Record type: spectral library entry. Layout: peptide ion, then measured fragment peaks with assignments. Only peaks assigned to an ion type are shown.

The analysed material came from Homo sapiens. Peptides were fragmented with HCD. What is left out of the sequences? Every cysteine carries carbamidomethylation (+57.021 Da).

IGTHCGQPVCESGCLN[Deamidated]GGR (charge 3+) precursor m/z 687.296
169.133(33) [int(PV-CO)];
175.119(6) [y1];
197.129(6) [int(PV)];
289.162(71) [y3];
290.079(6) [int(CE)];
404.188(47) [y4];
426.197(25) [b8++];
517.274(20) [y5];
546.707(4) [y10-H2O++];
677.307(17) [y6];
726.338(9) [a7];
734.327(33) [y7];
736.322(6) [b7-H2O];
754.331(100) [b7];
821.355(51) [y8];
1110.431(69) [y10]
Match probability: 0.99

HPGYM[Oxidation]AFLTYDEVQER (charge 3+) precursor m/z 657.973
110.072(14) [Imm-H];
120.082(74) [Imm-F];
136.076(53) [Imm-Y];
175.120(27) [y1];
215.140(13) [int(LT)];
235.120(30) [b2];
279.099(10) [int(YD)];
301.625(21) [b5++];
337.144(15) [b6++];
432.222(28) [y3];
455.205(8) [b4];
508.743(11) [b9-H2O++];
531.291(32) [y4];
602.240(14) [b5];
655.271(9) [b6-H2O];
660.335(51) [y5];
673.280(67) [b6];
756.352(10) [b7-CH4SO];
775.362(100) [y6];
792.348(8) [a7];
820.347(47) [b7];
933.437(26) [b8];
938.424(62) [y7];
1016.470(11) [b9-H2O];
1034.482(11) [b9];
1039.469(64) [y8];
1134.552(8) [y9-H2O];
1152.559(19) [y9]
Match probability: 0.99

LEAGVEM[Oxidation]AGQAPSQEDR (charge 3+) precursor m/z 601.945
101.071(23) [Imm-Q];
102.055(18) [Imm-E];
112.087(13) [Imm-R-NH3];
158.092(4) [y1-NH3];
175.119(65) [y1];
215.138(40) [a2];
228.134(8) [int(AGV)];
243.133(33) [b2];
257.124(10) [int(AGQ)];
290.145(6) [y2];
314.171(9) [b3];
366.168(42) [y6++];
419.187(4) [y3];
470.258(9) [b5];
547.244(5) [y4];
634.273(26) [y5];
731.331(100) [y6];
746.329(9) [b7];
802.371(23) [y7]
Match probability: 0.99